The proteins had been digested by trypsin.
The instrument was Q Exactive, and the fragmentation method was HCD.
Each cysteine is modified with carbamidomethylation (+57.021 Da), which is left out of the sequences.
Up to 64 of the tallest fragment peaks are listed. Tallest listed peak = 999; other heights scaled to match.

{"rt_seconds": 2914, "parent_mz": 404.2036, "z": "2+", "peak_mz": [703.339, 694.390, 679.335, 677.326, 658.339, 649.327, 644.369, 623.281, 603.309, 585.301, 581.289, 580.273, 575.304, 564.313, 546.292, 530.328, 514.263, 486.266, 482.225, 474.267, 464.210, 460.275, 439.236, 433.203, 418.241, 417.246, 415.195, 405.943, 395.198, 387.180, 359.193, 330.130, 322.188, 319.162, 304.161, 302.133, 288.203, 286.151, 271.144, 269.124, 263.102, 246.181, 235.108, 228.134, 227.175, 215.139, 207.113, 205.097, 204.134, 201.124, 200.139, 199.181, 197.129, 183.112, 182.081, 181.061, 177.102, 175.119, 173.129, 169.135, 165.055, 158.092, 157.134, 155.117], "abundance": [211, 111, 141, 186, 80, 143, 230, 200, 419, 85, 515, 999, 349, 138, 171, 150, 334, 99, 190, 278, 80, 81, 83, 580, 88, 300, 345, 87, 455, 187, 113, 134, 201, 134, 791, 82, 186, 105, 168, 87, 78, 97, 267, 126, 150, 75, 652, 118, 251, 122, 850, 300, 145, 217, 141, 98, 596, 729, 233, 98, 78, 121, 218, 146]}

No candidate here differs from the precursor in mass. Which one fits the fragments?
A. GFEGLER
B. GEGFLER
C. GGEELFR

Answer: A
The b and y ion matches total 6 for A, 4 for B and 3 for C.

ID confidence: 99%
Assigned peaks:
- 175.119: y1
- 304.161: y2
- 417.246: y3
- 474.267: y4
- 603.309: y5
- 205.097: b2
- 158.092: y1-NH3
- 286.151: y2-H2O
- 585.301: y5-H2O
- 177.102: a2
- 395.198: precursor-H2O^2+